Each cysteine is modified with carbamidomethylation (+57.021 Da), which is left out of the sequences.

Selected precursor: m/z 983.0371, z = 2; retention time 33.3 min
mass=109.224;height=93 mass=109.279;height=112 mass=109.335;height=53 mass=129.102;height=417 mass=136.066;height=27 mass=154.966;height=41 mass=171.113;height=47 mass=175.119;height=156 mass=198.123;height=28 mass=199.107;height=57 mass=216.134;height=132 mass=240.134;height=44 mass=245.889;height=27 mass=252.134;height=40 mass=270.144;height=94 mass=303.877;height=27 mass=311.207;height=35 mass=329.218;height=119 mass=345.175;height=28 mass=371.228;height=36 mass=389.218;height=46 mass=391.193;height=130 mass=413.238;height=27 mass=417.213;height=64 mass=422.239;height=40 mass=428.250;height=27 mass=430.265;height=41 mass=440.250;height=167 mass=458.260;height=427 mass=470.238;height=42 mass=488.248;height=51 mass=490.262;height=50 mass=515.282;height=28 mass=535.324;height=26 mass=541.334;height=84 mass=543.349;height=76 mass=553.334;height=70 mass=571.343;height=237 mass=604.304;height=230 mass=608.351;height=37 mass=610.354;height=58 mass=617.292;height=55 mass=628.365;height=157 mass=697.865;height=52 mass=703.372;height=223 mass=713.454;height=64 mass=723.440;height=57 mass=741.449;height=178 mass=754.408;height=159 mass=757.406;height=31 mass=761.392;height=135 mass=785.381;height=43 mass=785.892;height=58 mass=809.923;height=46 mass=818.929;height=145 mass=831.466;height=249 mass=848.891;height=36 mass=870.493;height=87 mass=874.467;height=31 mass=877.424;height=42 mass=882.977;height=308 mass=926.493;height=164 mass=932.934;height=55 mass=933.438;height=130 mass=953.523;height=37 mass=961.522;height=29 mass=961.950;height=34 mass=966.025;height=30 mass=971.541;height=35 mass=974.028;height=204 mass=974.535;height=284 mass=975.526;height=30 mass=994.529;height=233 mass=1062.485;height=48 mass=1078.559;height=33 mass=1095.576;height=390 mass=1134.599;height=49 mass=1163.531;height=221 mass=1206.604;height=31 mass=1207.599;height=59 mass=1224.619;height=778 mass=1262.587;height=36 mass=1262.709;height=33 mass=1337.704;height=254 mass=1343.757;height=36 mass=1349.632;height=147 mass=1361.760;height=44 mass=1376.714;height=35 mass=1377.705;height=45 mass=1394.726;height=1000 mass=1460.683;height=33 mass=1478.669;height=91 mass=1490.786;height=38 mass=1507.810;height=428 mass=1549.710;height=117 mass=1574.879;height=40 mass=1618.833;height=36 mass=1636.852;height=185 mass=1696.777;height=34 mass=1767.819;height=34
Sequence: LSKELGIETYKVNVSER [0.99]
Theoretical neutral mass: 1964.0579 Da; Precursor error: +0.9 ppm; Cleavages seen: 15 of 16; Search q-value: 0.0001; Protein match: Amine oxidase [flavin-containing] A (MAOA, P21397); Measured neutral mass: 1964.060 Da
Ion assignments:
175.12 → y1 +R
391.19 → y3 +SE
490.26 → y4 +V
604.30 → y5 +N
703.37 → y6 +V
831.47 → y7 +K
994.53 → y8 +Y
1095.58 → y9 +T
1224.62 → y10 +E
1337.70 → y11 +I
1394.73 → y12 +G
697.87 → y12^2
1507.81 → y13 +L
754.41 → y13^2
1636.85 → y14 +E
818.93 → y14^2
882.98 → y15^2 +K
926.49 → y16^2 +S
329.22 → b3 +LSK
458.26 → b4 +E
571.34 → b5 +L
628.37 → b6 +G
741.45 → b7 +I
870.49 → b8 +E
971.54 → b9 +T
1134.60 → b10 +Y
1361.76 → b12 +KV
1574.88 → b14 +NV
1078.56 → y9-NH3
1206.60 → y10-H2O
1207.60 → y10-NH3
1376.71 → y12-H2O
1377.71 → y12-NH3
1490.79 → y13-NH3
1618.83 → y14-H2O
809.92 → y14-H2O^2
874.47 → y15-NH3^2
311.21 → b3-H2O
440.25 → b4-H2O
553.33 → b5-H2O
610.35 → b6-H2O
723.44 → b7-H2O
953.52 → b9-H2O
1343.76 → b12-H2O
430.27 → a4
543.35 → a5
713.45 → a7
974.03 → precursor-H2O^2
171.11 → int(LG)
198.12 → int(SK-H2O)
216.13 → int(SK)
345.18 → int(SKE)
371.23 → int(KEL)
413.24 → int(ELGI)
428.25 → int(KELG)
974.54 → precursor-H2O^2 isotope

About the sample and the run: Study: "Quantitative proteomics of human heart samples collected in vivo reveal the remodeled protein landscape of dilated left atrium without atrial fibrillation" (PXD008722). Source organism: Homo sapiens. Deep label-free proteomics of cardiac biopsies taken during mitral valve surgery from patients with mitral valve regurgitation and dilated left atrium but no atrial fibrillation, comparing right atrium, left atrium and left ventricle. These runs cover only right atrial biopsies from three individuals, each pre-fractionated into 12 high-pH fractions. The sample: material: right atrium biopsy; clinical group: mitral valve regurgitation; fraction: 9. enzyme=trypsin. Measured on Q Exactive (HCD).